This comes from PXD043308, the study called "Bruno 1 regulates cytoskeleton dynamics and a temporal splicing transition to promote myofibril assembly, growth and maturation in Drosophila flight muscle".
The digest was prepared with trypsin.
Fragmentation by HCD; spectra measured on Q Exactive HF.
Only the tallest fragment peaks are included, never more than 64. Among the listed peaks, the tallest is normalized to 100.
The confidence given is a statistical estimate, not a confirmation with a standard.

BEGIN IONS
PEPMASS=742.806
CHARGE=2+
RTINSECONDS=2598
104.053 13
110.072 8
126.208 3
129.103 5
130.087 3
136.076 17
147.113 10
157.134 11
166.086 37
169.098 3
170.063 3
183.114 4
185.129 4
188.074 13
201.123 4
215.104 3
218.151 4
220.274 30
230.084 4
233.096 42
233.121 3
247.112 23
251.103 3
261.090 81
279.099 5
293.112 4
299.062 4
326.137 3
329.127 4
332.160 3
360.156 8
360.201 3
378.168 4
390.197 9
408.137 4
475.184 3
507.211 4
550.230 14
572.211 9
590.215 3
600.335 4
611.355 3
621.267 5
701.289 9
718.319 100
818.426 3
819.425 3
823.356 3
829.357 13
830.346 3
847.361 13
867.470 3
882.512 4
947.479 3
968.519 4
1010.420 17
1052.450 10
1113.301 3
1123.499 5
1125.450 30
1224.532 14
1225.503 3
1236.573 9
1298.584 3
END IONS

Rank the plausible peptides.
MEVDYEPAC[Carbamidomethyl]NEK [0.99]

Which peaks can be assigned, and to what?
147.113 y1, 390.197 y3, 550.230 y4, 621.267 y5, 718.319 y6, 847.361 y7, 1010.420 y8, 1125.450 y9, 1224.532 y10, 261.090 b2, 360.156 b3, 475.184 b4, 129.103 y1-H2O, 130.087 y1-NH3, 701.289 y6-NH3, 829.357 y7-H2O, 233.096 a2, 332.160 a3, 169.098 int(PA), 215.104 int(VD), 251.103 int(DY-CO), 279.099 int(DY), 293.112 int(YE), 329.127 int(PAC[Carbamidomethyl]), 378.168 int(VDY), 408.137 int(DYE), 507.211 int(EVDY), 572.211 int(PAC[Carbamidomethyl]NE), 104.053 Imm-M, 136.076 Imm-Y

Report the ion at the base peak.
m/z 718.319, ion y6, the last 6 residues (PACNEK), charge 1+.

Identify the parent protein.
GH11341p (Rpn5, Q9V3Z4), residues 14 to 25.

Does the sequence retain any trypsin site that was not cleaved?
Zero missed sites.

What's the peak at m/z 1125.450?
m/z 1125.450 represents y9, namely the last 9 residues (DYEPACNEK), charge 1+.